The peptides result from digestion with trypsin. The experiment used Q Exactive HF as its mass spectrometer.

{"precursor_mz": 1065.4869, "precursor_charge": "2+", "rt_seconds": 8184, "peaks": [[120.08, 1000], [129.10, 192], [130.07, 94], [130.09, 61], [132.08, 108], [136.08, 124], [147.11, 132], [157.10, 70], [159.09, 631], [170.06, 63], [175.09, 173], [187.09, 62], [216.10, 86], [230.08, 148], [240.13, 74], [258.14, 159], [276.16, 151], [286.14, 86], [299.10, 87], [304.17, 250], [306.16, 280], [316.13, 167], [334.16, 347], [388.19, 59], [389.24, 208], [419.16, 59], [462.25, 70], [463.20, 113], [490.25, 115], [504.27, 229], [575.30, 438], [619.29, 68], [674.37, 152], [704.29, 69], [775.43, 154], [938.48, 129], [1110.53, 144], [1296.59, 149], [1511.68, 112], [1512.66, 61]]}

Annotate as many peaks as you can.
y1 147.11, y2 276.16, y3 389.24, y4 504.27, y5 575.30, y6 674.37, y8 938.48, y10 1110.53, y12 1296.59, y14 1511.68, b2 157.10, b3 304.17, b4 490.25, b5 619.29, y1-NH3 130.09, y2-H2O 258.14, a2 129.10, a4 462.25, SQ internal 216.10, VAD internal 286.14, FW-CO internal 306.16, WE internal 316.13, FW internal 334.16, FWE internal 463.20, imm F 120.08, imm Y 136.08, imm W 159.09

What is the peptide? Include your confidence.
GVFWESQGEGDYTVADIEK - firm

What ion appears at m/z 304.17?
At m/z 304.17 the ion is b3, which denotes the first 3 residues (GVF), charge 1+.